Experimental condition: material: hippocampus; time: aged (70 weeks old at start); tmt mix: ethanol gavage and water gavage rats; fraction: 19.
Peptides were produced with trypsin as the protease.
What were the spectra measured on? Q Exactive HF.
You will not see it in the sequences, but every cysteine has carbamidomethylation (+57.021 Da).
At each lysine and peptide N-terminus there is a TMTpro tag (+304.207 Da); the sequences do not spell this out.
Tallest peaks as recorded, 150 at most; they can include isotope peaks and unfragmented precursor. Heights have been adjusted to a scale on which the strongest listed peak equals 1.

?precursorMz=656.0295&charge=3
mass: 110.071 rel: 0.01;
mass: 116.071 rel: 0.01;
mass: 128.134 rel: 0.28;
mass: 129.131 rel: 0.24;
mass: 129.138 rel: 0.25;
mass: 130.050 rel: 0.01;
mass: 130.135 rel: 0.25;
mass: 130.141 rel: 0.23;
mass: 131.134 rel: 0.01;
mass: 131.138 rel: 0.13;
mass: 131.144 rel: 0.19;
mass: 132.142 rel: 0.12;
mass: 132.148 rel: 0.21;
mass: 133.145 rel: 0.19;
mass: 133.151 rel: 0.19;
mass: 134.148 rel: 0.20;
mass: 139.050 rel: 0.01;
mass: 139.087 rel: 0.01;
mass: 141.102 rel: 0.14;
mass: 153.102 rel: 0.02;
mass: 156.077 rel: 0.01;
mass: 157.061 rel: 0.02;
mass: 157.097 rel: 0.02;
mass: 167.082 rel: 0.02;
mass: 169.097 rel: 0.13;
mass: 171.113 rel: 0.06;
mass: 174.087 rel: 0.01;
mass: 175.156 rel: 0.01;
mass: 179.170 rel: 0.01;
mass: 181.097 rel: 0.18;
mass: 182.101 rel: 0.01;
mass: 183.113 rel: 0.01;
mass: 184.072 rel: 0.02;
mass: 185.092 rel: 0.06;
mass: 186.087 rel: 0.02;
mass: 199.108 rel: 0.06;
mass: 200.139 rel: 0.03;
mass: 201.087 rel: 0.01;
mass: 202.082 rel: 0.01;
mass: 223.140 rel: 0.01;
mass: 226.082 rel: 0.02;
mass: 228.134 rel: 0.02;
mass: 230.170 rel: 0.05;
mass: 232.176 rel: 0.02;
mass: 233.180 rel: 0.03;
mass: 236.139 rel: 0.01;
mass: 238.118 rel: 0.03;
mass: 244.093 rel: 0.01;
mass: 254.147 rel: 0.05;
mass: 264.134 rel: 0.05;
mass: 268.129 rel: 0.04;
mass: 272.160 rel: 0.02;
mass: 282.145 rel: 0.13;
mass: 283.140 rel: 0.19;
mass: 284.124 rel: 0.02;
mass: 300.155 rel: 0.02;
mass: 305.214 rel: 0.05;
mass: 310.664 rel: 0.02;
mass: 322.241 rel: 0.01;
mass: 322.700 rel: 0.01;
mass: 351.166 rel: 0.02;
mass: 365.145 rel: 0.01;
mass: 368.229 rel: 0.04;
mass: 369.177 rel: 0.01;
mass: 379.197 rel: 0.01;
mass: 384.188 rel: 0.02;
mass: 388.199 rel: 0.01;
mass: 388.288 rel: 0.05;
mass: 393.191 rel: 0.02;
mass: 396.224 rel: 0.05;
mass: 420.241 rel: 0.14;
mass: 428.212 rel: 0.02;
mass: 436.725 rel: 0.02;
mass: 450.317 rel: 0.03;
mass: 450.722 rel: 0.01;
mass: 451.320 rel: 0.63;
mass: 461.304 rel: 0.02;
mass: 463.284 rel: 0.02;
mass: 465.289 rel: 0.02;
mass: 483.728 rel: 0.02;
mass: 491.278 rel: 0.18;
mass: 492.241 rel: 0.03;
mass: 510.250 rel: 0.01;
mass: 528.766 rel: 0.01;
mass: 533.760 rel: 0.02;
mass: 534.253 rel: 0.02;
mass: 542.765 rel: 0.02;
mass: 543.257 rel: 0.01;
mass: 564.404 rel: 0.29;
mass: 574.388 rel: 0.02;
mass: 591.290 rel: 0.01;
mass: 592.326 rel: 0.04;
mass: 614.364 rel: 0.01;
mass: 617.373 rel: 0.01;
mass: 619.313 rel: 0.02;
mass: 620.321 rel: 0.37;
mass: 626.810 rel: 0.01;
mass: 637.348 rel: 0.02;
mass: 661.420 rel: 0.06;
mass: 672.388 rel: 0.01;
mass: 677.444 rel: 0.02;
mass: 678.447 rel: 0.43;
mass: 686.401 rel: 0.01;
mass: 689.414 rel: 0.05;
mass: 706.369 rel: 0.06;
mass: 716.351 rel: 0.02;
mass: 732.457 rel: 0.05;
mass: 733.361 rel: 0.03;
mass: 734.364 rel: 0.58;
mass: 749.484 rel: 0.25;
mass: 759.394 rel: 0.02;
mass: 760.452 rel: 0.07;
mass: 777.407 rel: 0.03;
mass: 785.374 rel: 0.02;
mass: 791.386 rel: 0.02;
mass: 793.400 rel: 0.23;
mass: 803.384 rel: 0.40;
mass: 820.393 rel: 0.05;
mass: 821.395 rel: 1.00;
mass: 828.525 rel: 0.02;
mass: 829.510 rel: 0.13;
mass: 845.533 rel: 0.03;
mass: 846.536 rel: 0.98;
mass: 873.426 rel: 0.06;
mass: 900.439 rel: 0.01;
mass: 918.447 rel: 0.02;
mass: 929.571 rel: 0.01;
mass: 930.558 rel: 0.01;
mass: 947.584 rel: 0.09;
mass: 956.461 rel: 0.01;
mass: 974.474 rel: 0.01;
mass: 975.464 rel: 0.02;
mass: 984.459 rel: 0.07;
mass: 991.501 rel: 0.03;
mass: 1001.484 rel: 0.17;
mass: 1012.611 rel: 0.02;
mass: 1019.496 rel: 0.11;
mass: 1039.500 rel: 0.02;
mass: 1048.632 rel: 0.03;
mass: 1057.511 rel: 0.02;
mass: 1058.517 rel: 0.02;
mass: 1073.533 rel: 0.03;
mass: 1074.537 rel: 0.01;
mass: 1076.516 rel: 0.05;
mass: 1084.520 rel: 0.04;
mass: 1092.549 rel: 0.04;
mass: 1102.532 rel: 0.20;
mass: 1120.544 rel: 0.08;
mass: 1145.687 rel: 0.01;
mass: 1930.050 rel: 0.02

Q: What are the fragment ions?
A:
y1: 451.320
y2: 564.404
y3: 678.447
y4: 749.484
y5: 846.536
y6: 947.584
y7: 1048.632
y8: 1145.687
b1: 420.241
b2: 491.278
b3: 620.321
b4: 734.364
b5: 821.395
b6: 918.447
b7: 1019.496
b8: 1120.544
y3-NH3: 661.420
y4-NH3: 732.457
y5-NH3: 829.510
y6-H2O: 929.571
y6-NH3: 930.558
y6-H2O++: 465.289
b4-H2O: 716.351
b5-H2O: 803.384
b6-H2O: 900.439
b7-H2O: 1001.484
b8-H2O: 1102.532
a2: 463.284
a3: 592.326
a4: 706.369
a5: 793.400
a7: 991.501
a8: 1092.549
int. PA-CO: 141.102
int. SP-CO: 157.097
int. SP-H2O: 167.082
int. PA: 169.097
int. PT-CO: 171.113
int. NS-CO: 174.087
int. PT-H2O: 181.097
int. NS-H2O: 184.072
int. SP: 185.092
int. AN: 186.087
int. PT: 199.108
int. NL-CO: 200.139
int. AE: 201.087
int. NS: 202.082
int. EN-H2O: 226.082
int. NL: 228.134
int. EN: 244.093
int. PTT-H2O: 282.145
int. PAN: 283.140
int. PTT: 300.155
int. TPAN: 384.188
int. PANL: 396.224
tag ion: 305.214
reporter ion: 128.134
reporter ion: 129.131
reporter ion: 129.138
reporter ion: 130.135
reporter ion: 130.141
reporter ion: 131.134
reporter ion: 131.138
reporter ion: 131.144
reporter ion: 132.142
reporter ion: 132.148
reporter ion: 133.145
reporter ion: 133.151
reporter ion: 134.148
int. PT-H2O 13C: 182.101

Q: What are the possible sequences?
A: DAENSPTTPANLK - 99%

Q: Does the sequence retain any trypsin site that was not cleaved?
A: Count: 0.

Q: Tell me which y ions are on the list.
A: y1, y2, y3, y4, y5, y6, y7 and y8.